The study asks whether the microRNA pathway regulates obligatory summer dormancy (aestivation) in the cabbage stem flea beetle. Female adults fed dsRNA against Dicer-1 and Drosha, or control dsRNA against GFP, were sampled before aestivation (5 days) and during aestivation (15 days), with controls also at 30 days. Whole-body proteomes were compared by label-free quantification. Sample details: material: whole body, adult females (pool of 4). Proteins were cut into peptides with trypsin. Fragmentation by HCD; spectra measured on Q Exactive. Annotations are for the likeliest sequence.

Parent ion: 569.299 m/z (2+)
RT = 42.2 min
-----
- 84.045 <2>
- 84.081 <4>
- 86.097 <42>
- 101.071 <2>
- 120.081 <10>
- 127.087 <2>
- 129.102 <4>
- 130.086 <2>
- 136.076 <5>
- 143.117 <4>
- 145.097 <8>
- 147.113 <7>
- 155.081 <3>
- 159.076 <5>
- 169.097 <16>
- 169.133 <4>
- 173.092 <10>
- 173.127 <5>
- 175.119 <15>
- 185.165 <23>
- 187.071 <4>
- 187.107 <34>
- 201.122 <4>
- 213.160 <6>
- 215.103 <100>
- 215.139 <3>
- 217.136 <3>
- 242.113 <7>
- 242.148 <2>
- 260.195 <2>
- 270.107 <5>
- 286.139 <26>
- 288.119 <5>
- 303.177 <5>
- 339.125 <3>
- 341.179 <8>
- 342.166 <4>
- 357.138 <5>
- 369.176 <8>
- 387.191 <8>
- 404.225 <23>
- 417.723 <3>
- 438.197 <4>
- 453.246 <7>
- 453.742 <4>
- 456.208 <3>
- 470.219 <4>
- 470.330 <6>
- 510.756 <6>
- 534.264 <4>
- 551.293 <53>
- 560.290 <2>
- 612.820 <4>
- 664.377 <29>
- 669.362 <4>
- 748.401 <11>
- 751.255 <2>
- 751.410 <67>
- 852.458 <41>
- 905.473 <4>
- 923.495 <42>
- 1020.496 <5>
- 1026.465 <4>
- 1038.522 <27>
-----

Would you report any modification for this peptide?
No reportable modification.

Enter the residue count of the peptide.
Residue count: 10.

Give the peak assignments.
{"175.12": "y1", "303.18": "y2", "404.23": "y3", "551.29": "y4", "664.38": "y5", "751.41": "y6", "852.46": "y7", "923.50": "y8", "1038.52": "y9", "215.10": "b2", "286.14": "b3", "387.19": "b4", "534.26": "y4-NH3", "417.72": "y7-H2O^2+", "453.25": "y8-H2O^2+", "453.74": "y8-NH3^2+", "510.76": "y9-H2O^2+", "369.18": "b4-H2O", "456.21": "b5-H2O", "187.11": "a2", "560.29": "precursor-H2O^2+", "145.10": "AT-CO internal", "155.08": "AT-H2O internal", "159.08": "DA-CO internal", "173.09": "AT internal", "173.13": "SL-CO internal", "187.07": "DA internal", "201.12": "SL internal", "270.11": "DAT-H2O internal", "288.12": "DAT internal", "84.05": "imm(Q-NH3)", "86.10": "imm(L/I)", "101.07": "imm(Q)", "120.08": "imm(F)"}

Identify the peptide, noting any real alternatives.
VDATSLFTQR, probability 99%